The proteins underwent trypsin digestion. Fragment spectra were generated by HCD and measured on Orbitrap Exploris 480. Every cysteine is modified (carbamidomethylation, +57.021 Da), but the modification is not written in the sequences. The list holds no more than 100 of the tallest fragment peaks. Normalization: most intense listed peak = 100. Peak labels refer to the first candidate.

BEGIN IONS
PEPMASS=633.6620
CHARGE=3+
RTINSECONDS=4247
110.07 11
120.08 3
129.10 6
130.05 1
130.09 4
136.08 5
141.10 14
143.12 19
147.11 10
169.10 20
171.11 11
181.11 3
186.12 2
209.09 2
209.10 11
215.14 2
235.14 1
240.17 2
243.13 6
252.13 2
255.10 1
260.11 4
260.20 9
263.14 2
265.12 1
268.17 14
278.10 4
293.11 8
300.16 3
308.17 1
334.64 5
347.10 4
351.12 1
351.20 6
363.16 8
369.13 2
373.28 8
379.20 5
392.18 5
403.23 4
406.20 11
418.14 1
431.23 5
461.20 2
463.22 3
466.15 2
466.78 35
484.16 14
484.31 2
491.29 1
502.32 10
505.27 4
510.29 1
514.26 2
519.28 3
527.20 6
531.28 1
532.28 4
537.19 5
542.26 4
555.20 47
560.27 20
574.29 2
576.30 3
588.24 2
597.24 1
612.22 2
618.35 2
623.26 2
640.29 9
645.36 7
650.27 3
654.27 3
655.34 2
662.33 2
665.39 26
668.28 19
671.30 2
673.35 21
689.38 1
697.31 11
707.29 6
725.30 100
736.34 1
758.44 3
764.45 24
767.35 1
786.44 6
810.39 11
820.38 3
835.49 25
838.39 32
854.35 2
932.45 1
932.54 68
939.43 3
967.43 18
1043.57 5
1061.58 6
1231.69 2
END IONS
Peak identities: 147.11 y1; 260.20 y2; 373.28 y3; 502.32 y4; 665.39 y5; 764.45 y6; 835.49 y7; 932.54 y8; 466.78 y8++; 1061.58 y9; 1231.69 y11; 209.10 b2; 369.13 b3; 484.16 b4; 555.20 b5; 278.10 b5++; 668.28 b6; 334.64 b6++; 725.30 b7; 363.16 b7++; 838.39 b8; 967.43 b9; 129.10 y1-H2O; 130.09 y1-NH3; 484.31 y4-H2O; 1043.57 y9-H2O; 351.12 b3-H2O; 466.15 b4-H2O; 537.19 b5-H2O; 650.27 b6-H2O; 707.29 b7-H2O; 820.38 b8-H2O; 181.11 a2; 527.20 a5; 640.29 a6; 697.31 a7; 810.39 a8; 939.43 a9; 141.10 PA-CO internal; 143.12 LG-CO internal; 169.10 PA internal; 171.11 LG internal; 215.14 LE-CO internal; 235.14 VY-CO internal; 243.13 LE internal; 263.14 VY internal; 265.12 YE-CO internal; 268.17 PAV internal; 293.11 YE internal; 300.16 DAL internal; 347.10 ACD internal; 392.18 VYE internal; 406.20 YEL internal; 418.14 ACDA internal; 431.23 PAVY internal; 463.22 AVYE internal; 505.27 VYEL internal; 519.28 YELL internal; 560.27 PAVYE internal; 673.35 PAVYEL internal; 110.07 immonium H; 136.08 immonium Y
Sequences that fit:
  HACDALGLEPAVYELLK 99%
Mods: only the fixed ones | Monoisotopic mass: 1897.9608 Da | Precursor mass error: +1.8 ppm | Share of listed intensity explained: 89% | Precursor neutral mass: 1897.964 Da | Residues whose order the peaks leave open: H1-A2